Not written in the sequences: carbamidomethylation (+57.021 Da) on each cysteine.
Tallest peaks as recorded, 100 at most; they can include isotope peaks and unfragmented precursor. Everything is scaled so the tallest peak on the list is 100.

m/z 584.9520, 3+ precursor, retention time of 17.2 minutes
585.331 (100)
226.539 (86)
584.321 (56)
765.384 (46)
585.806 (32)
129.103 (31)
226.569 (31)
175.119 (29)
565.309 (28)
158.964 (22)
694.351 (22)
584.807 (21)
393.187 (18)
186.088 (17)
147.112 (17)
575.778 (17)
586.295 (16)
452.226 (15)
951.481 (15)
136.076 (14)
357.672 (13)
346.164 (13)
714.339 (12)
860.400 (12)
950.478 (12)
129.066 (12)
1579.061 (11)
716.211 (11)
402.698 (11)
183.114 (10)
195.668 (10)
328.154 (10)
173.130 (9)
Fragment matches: 129.066 internal-AG | 136.076 imm. Y | 175.119 y1 | 186.088 internal-GQ | 328.154 b3-H2O | 346.164 b3 | 357.672 b7-H2O^2+ | 393.187 b8-H2O^2+ | 452.226 y3 | 565.309 y4 | 694.351 y5 | 714.339 b7-H2O | 765.384 y6 | 860.400 b9 | 950.478 y8
Best candidate: AHHEVGTAGQAEINYR
Chance of being right: 99%
Chemical formula: C74H113N25O25 | Precursor mass error: +0.1 ppm | Explained intensity: 35% | Bond coverage: 8 of 15 | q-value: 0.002

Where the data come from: Sample details: material: tomb wall material. Enzyme used for proteolysis: trypsin. Spectrometer: Orbitrap Exploris 480.